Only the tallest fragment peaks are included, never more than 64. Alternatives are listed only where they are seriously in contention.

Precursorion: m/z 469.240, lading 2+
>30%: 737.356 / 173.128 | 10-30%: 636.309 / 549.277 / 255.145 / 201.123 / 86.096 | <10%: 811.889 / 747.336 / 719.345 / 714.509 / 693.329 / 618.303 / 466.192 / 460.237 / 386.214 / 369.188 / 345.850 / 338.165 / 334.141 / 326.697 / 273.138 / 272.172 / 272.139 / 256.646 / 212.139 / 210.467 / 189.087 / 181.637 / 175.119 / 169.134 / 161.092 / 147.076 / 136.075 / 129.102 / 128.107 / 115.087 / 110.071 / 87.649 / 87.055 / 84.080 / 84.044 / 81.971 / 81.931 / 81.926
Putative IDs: {"SITSYNPR": "99%"}
Mods: none | Calculated mass: 936.4665 Da | Bonds covered: 6 of 7 | Measured neutral mass: 936.465 Da
Fragment matches: 173.128 -> a(2), 737.356 -> y(6), 636.309 -> y(5), 86.096 -> immonium L/I, 549.277 -> y(4), 201.123 -> b(2), 255.145 -> y(2)-NH3, 272.172 -> y(2), 386.214 -> y(3), 136.075 -> immonium Y, 161.092 -> TS-CO internal, 175.119 -> y(1), 87.055 -> immonium N, 189.087 -> TS internal, 460.237 -> p-H2O²⁺, 719.345 -> y(6)-H2O, 466.192 -> TSYN internal, 618.303 -> y(5)-H2O

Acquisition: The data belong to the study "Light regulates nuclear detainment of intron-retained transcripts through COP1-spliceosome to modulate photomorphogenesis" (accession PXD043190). The sample analysed here came from Arabidopsis thaliana. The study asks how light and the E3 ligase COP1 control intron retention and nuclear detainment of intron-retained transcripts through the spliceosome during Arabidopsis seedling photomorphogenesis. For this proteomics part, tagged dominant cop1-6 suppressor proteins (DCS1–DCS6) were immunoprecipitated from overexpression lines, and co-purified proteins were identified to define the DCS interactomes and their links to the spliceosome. Experimental condition: genotype: DCS2 overexpression (YFP tag); treatment: immunoprecipitation bait DCS2 (YFP tag). The protein sample was treated with trypsin for digestion. Recorded with HCD fragmentation (instrument: Orbitrap Fusion).